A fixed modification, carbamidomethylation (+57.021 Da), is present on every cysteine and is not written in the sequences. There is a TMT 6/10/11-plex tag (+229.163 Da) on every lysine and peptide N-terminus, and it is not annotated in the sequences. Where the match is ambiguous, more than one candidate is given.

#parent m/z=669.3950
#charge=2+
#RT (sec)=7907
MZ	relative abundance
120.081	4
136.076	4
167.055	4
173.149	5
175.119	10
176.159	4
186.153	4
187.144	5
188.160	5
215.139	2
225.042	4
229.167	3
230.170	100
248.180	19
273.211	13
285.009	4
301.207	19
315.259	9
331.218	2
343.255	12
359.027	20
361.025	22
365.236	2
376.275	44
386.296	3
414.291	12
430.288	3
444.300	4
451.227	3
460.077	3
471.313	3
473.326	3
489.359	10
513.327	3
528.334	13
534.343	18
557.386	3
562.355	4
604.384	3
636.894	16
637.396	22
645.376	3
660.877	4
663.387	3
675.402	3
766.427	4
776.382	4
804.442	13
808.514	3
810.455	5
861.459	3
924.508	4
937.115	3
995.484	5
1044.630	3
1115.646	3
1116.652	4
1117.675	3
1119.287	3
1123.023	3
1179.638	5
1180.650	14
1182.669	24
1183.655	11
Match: ALNFEGTK (prob. 99%)
Modified residues: only the fixed ones; Molecular formula: C55[13C]8H102N12[15N]2O17; Calculated mass: 1336.7756 Da; Precursor mass error: -0.1 ppm; Cleavages seen: 7 of 7; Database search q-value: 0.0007; Organism: Homo sapiens
What each peak is: 120.081 [F immonium], 230.170 [whole tag], 273.211 [a1], 301.207 [b1], 376.275 [y1], 386.296 [a2], 414.291 [b2], 528.334 [b3], 534.343 [y3], 645.376 [y4-H2O], 660.877 [prec-NH3²⁺], 663.387 [y4], 675.402 [b4], 804.442 [b5], 810.455 [y5], 861.459 [b6]

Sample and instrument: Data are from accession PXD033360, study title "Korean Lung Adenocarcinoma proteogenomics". Source organism: Homo sapiens. Experimental condition: material: lung tissue; clinical group: never-smoker lung adenocarcinoma without EGFR or ALK alteration; extract: tryptic peptides, high-pH reversed-phase fraction, global proteome; fraction: 9. The proteins underwent trypsin digestion. Tandem mass spectra were obtained on Q Exactive by means of HCD fragmentation.